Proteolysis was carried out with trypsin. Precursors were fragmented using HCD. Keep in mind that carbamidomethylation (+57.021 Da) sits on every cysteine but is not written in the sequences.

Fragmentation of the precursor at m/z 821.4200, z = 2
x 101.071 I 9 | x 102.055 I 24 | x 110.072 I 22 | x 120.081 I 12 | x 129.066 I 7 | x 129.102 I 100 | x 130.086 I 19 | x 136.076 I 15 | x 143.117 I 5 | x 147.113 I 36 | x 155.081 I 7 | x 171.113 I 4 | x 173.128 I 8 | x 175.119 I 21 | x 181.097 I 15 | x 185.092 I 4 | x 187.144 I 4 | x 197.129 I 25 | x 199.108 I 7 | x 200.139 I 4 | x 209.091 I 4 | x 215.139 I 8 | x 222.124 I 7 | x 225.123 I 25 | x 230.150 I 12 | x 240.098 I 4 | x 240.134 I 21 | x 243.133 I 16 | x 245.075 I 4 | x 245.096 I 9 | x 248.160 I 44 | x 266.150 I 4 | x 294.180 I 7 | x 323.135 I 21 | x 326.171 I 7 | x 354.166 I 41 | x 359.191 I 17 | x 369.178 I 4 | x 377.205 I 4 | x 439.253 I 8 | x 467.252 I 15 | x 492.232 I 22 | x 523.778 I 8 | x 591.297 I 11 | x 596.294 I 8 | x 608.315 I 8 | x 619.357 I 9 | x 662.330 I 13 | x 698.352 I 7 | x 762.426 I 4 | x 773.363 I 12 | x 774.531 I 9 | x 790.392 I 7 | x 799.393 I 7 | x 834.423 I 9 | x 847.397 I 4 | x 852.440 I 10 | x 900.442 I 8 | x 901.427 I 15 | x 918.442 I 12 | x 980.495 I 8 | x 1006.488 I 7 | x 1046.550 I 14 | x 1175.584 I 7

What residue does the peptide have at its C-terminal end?
That is lysine (K).

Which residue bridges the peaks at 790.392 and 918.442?
The residue matching the gap of 128.050 is glutamine (Q), residue mass 128.059.

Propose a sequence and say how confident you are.
(pyro)-QLELEKQQAVDETK, near certain, 99%

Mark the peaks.
101.071 immonium Q, 102.055 immonium E, 129.102 y1-H2O, 130.086 y1-NH3, 143.117 internal AV-CO, 147.113 y1, 171.113 internal AV, 197.129 a2, 215.139 internal LE-CO, 225.123 b2, 230.150 y2-H2O, 243.133 internal LE, 245.075 internal DE, 248.160 y2, 326.171 a3, 354.166 b3, 359.191 y3-H2O, 377.205 y3, 439.253 a4, 467.252 b4, 492.232 y4, 523.778 y9++, 591.297 y5, 596.294 b5, 662.330 y6, 773.363 y7-NH3, 790.392 y7, 834.423 b7-H2O, 852.440 b7, 900.442 y8-H2O, 901.427 y8-NH3, 918.442 y8, 980.495 b8, 1046.550 y9, 1175.584 y10

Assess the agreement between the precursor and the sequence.
From the calculated m/z, 821.4201, an error of -0.2 ppm follows.

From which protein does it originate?
MYND-type zinc finger-containing chromatin reader ZMYND8 (ZMYND8, Q9ULU4), residues 1010 to 1023.

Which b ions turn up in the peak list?
b2, b3, b4, b5, b7 and b8.

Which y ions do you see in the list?
y1, y2, y3, y4, y5, y6, y7, y8, y9 and y10.